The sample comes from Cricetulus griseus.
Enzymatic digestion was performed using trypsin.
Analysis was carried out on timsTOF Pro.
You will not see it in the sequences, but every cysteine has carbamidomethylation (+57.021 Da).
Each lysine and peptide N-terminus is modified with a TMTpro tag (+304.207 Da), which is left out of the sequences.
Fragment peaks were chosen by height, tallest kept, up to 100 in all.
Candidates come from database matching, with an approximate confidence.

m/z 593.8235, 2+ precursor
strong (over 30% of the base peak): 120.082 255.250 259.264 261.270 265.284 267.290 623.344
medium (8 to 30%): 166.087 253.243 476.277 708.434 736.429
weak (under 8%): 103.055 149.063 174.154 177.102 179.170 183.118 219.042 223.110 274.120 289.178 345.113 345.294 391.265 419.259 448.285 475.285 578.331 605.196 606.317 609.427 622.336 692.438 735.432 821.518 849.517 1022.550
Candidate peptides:
1) NGFLLDGF (0.99)
Formula: C50[13C]7H84N10[15N]2O15
Monoisotopic mass: 1185.6355 Da
Matched intensity: 53%
Specificity: one end was not made by the enzyme
Residues whose order the peaks leave open: none
What each peak is:
mz,ion
166.087,y(1)
223.110,y(2)
419.259,b(1)
476.277,b(2)
623.344,b(3)
736.429,b(4)
849.517,b(5)
606.317,b(3)-NH3
391.265,a(1)
448.285,a(2)
708.434,a(4)
821.518,a(5)
120.082,F immonium